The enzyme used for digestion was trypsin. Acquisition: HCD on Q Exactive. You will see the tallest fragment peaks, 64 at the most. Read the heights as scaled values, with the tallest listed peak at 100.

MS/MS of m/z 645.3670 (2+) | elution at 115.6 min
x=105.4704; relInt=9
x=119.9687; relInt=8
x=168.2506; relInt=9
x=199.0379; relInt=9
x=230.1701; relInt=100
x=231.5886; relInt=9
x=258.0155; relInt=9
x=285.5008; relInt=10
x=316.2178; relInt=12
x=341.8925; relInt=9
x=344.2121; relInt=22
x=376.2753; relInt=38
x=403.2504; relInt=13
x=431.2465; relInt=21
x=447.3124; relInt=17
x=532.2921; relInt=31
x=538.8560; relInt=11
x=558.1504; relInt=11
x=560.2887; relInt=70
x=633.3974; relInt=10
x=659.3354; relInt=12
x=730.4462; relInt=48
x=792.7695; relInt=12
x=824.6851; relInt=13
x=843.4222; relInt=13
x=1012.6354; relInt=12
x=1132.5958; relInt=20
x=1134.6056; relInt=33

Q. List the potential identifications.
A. (tmt)-NSEPWAK(tmt) (confidence 0.99)

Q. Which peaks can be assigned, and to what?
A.
ion	m/z
whole tag	230.1701
a(1)	316.2178
b(1)	344.2121
y(1)	376.2753
a(2)	403.2504
b(2)	431.2465
y(2)	447.3124
a(3)	532.2921
b(3)	560.2887
y(3)	633.3974
y(4)	730.4462
b(5)	843.4222

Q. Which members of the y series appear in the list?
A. y1, y2, y3 and y4.

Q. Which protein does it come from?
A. Serotransferrin (TF, P19134), residues 562 to 568; the same sequence is also encoded elsewhere (other genes: 1).

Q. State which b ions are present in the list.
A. b1, b2, b3 and b5.

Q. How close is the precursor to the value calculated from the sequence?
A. Theoretical m/z = 645.3663, thus error = +1.0 ppm.